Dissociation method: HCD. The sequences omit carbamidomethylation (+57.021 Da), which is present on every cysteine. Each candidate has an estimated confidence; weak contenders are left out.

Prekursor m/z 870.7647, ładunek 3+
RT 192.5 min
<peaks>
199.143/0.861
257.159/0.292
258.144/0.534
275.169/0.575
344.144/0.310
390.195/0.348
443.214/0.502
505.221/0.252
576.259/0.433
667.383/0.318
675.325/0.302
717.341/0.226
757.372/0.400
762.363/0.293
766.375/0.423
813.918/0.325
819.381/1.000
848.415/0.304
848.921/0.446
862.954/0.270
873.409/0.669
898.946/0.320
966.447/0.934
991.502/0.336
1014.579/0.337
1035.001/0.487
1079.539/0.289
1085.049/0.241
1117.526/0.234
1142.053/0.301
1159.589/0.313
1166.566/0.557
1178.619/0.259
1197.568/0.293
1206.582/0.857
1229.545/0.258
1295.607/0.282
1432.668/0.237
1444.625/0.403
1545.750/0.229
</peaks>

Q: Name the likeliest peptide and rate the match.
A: VVEDVSWHLLHESLFGSVADDQK
Confidence in the match: 0.99

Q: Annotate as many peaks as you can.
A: 275.17: y_2 +QK, 390.20: y_3 +D, 505.22: y_4 +D, 576.26: y_5 +A, 675.33: y_6 +V, 762.36: y_7 +S, 819.38: y_8 +G, 966.45: y_9 +F, 1079.54: y_10 +L, 1166.57: y_11 +S, 1295.61: y_12 +E, 1432.67: y_13 +H, 1545.75: y_14 +L, 991.50: y_17++ +WHL, 1035.00: y_18++ +S, 1142.05: y_20++ +DV, 1206.58: y_21++ +E, 199.14: b_2 +VV, 443.21: b_4 +ED, 1178.62: b_10, 766.38: b_13++ +HES, 257.16: y_2-H2O, 258.14: y_2-NH3, 1197.57: y_21-H2O++, 757.37: b_13-H2O++, 813.92: b_14-H2O++, 344.14: internal VED